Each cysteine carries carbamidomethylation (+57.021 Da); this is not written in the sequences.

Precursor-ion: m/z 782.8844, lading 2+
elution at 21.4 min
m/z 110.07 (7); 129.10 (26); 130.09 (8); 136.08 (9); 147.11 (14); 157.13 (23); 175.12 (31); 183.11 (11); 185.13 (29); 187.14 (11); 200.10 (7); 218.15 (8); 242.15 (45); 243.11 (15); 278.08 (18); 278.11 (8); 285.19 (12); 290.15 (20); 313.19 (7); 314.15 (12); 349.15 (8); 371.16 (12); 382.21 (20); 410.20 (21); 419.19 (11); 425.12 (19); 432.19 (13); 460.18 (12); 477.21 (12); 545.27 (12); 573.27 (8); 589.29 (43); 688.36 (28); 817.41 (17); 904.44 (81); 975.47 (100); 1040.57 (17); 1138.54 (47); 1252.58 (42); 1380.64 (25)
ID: IAGANYASEVGLEDR
Certainty: 0.99
Monoisotopic mass: 1563.7529 Da
Bonds covered: 12 of 14
Protein's organism: Methanothermobacter thermautotrophicus
Precursor neutral mass: 1563.754 Da
Order not shown by the fragments: I1-A2, G11-L12
Peaks accounted for:
immonium Y: 136.08
a2: 157.13
y1: 175.12
b2: 185.13
internal-AGA: 200.10
b3: 242.15
internal-GAN: 243.11
internal-NY: 278.11
a4: 285.19
y2: 290.15
b4: 313.19
internal-AGAN: 314.15
internal-ANY: 349.15
b5-NH3: 410.20
y3: 419.19
b6-NH3: 573.27
y5: 589.29
y6: 688.36
y7: 817.41
y8: 904.44
y9: 975.47
y10: 1138.54
y11: 1252.58
y13: 1380.64

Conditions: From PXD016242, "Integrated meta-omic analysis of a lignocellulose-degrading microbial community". Conditions of this sample: organism: SEM1b microbial consortium (Ruminiclostridium thermocellum, Coprothermobacter proteolyticus, Methanothermobacter thermautotrophicus and others); material: cells from culture; medium: spruce cellulose medium; time: 13 h. Enzyme: trypsin. How were the spectra acquired? On Q Exactive, using HCD.